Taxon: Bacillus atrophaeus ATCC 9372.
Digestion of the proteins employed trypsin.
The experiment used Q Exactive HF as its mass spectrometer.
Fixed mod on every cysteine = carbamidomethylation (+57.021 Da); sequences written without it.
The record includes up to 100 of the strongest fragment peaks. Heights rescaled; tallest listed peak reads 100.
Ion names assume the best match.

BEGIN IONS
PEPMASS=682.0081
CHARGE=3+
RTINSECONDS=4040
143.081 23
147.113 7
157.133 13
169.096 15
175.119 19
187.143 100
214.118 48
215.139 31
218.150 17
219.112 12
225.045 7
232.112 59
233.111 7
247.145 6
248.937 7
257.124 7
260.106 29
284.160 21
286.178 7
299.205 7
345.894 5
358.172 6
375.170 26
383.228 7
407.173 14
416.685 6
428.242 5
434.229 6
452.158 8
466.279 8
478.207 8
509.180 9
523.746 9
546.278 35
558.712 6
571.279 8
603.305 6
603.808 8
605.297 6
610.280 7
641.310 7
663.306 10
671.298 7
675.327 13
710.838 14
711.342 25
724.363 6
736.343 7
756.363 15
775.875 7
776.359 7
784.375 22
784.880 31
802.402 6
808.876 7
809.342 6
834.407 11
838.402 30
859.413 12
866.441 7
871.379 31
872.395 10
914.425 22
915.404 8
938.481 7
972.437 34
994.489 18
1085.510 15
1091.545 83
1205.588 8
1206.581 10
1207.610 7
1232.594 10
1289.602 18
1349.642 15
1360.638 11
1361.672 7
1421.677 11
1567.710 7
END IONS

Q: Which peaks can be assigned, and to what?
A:
* 147.113 = y1 +K
* 218.150 = y2 +A
* 434.229 = y4 +TD
* 571.279 = y5 +H
* 756.363 = y7 +GQ
* 871.379 = y8 +N[Deamidated]
* 972.437 = y9 +T
* 1085.510 = y10 +L
* 1232.594 = y11 +F
* 1289.602 = y12 +G
* 1360.638 = y13 +A
* 808.876 = y16^2 +GAQ
* 859.413 = y17^2 +T
* 143.081 = b2 +AA
* 214.118 = b3 +A
* 428.242 = b5 +LT
* 478.207 = y9-NH3^2
* 736.343 = y14-NH3^2
* 257.124 = GAQ internal
* 286.178 = ALT internal
* 358.172 = TGAQ internal

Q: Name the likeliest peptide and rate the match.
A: AAALTGAQAGFLTN[Deamidated]GQHTDAK
Confidence: firm

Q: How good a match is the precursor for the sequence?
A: Referenced to the computed m/z of 682.0080, the error is +0.2 ppm.

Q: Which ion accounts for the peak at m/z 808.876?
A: The ion observed at m/z 808.876 is y16^2. It represents the last 16 residues (GAQAGFLTNGQHTDAK), charge 2+.

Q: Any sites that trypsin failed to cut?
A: There are none.